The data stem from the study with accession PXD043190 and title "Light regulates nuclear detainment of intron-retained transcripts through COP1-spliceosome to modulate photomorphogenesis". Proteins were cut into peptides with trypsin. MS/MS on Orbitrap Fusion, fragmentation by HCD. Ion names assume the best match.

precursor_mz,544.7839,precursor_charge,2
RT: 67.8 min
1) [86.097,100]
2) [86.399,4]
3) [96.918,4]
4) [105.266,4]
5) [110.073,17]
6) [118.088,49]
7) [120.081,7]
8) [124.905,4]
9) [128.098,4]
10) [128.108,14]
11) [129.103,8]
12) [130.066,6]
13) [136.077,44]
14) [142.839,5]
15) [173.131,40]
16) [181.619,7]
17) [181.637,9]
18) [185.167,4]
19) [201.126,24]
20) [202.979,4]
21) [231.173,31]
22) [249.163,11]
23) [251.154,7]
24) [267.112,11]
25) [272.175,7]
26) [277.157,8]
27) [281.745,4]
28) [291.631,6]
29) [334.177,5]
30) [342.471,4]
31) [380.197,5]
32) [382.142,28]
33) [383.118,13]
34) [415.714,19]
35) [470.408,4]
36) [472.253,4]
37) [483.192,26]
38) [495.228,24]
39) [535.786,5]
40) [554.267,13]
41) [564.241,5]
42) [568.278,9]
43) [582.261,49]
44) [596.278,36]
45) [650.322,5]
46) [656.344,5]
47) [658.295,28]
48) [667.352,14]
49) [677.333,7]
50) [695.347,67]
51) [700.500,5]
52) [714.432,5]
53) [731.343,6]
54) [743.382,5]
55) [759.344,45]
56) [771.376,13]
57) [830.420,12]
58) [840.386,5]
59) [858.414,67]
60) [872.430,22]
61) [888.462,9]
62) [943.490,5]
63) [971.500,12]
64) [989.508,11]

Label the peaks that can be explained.
118.09 y1; 231.17 y2; 888.46 y7; 989.51 y8; 201.13 b2; 582.26 b5; 291.63 b5++; 695.35 b6; 858.41 b7; 971.50 b8; 677.33 b6-H2O; 173.13 a2; 554.27 a5; 667.35 a6; 830.42 a7; 535.79 prec-H2O++; 249.16 int IY-CO; 251.15 int HI; 267.11 int EH; 277.16 int IY; 380.20 int EHI; 382.14 int DEH; 483.19 int TDEH; 495.23 int DEHI; 86.10 immonium L/I; 110.07 immonium H; 136.08 immonium Y

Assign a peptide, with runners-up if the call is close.
1. VTDEHIYLV | secure, 98%

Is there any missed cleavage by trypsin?
Count: 0.

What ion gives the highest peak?
Assignment for m/z 86.097: immonium L/I, i.e. the immonium ion of leucine or isoleucine.